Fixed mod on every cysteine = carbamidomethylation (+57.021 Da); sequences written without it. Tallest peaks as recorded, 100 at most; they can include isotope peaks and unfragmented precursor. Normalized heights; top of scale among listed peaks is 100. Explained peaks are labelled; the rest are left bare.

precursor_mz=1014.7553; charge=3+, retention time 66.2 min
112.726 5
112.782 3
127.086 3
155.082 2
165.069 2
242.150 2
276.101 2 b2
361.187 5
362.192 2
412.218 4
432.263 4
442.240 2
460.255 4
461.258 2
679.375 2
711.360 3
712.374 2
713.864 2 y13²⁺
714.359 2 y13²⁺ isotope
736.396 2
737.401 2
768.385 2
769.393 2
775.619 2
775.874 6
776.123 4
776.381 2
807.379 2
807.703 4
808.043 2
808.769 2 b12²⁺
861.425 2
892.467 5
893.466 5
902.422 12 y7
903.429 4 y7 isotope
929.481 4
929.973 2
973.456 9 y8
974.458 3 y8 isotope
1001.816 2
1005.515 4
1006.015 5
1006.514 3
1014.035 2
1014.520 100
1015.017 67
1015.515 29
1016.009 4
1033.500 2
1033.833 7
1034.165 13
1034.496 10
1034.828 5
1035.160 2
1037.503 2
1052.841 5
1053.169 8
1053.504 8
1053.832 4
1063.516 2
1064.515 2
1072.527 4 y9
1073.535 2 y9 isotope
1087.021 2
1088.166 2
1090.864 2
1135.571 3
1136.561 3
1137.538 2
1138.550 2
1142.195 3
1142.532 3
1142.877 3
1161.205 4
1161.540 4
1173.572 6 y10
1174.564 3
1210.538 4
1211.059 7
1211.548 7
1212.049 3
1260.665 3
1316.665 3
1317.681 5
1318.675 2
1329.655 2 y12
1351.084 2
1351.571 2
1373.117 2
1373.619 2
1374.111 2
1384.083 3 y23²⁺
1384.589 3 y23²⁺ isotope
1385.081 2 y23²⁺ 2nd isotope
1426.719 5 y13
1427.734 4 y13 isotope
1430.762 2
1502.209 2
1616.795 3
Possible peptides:
1) M(ox)QCCCDVGRCWSPGVTVAPEMCPIR, probability 0.90
Modified residues: oxidation on M1 | Elemental formula: C122H196N38O39S7 | Cleavages seen: 7 of 24 | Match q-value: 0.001 | Organism: Rattus norvegicus | Residues the ladder does not order: M1-Q2, C3-S12, G14-V15, P19-R25

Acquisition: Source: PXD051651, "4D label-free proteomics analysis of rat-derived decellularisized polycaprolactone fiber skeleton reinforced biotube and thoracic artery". The biological material was derived from Rattus norvegicus. Experimental condition: material: decellularized polycaprolactone fiber reinforced biotube. The digestion used trypsin. Fragment spectra were generated by HCD and measured on Orbitrap Fusion.